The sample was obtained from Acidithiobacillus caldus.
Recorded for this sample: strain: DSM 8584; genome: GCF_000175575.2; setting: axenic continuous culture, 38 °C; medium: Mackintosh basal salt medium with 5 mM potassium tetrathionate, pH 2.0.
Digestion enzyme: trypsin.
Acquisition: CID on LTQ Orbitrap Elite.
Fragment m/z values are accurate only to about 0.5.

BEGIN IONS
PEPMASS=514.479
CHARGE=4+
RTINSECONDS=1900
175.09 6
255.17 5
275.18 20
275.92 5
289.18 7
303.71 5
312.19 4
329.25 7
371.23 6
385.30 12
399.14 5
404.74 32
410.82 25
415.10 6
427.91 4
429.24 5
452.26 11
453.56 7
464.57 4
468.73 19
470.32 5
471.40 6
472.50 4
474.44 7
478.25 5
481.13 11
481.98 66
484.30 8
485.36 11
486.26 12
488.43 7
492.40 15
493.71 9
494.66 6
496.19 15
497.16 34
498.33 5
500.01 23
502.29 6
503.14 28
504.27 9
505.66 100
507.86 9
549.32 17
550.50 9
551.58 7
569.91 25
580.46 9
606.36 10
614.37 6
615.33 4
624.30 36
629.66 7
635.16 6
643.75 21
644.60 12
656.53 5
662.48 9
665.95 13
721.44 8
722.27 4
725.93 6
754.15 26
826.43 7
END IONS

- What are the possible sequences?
  ANYHQPDEHGHYGPYGGR - very high, 99%

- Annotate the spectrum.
  y1 175.09, y5^2 275.18, y3 289.18, y7^2 385.30, y11-H2O^3 or b7-H2O^2 404.74, y11^3 410.82, y4 452.26, b4 486.26, b13^3 503.14, y5 549.32, y15^3 569.91, y6 606.36, b5 614.37, y16^3 624.30, b11^2 643.75, y13^2 721.44, b13^2 754.15, b7 826.43

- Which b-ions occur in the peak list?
  b4, b5, b7, b11 and b13.

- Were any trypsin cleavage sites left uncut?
  No site was missed.

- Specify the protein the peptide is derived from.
  Tryptophan synthase beta chain (trpB, A0A1E7YR47), residues 2 to 19.